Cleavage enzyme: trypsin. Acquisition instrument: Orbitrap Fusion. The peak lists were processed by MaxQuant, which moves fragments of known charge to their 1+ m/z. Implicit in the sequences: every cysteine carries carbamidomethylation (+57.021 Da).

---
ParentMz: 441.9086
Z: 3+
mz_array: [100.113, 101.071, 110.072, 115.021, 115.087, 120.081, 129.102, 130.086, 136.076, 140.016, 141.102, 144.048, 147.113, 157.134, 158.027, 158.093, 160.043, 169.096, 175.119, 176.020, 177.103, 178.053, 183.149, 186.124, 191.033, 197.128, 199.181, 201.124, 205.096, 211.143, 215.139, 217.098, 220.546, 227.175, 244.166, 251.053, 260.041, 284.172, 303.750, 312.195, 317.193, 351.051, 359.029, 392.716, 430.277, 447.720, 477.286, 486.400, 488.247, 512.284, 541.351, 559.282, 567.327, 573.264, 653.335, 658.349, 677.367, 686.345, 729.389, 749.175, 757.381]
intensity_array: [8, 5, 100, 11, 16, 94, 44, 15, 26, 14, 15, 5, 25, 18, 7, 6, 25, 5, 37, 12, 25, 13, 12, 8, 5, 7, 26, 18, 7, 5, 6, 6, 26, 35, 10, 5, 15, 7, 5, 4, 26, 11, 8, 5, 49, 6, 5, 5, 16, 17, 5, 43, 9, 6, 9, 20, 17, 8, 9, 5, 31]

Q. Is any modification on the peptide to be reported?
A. None to report.

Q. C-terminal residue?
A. Arginine, written R.

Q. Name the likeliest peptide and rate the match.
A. GTREELAHLAAR (confidence 99%)

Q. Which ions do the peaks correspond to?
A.
110.072  imm. H
158.093  b3^2
175.119  y1
284.172  y5^2
317.193  y3
430.277  y4
447.720  b8^2
573.264  b5
658.349  a6
686.345  b6
729.389  a7
757.381  b7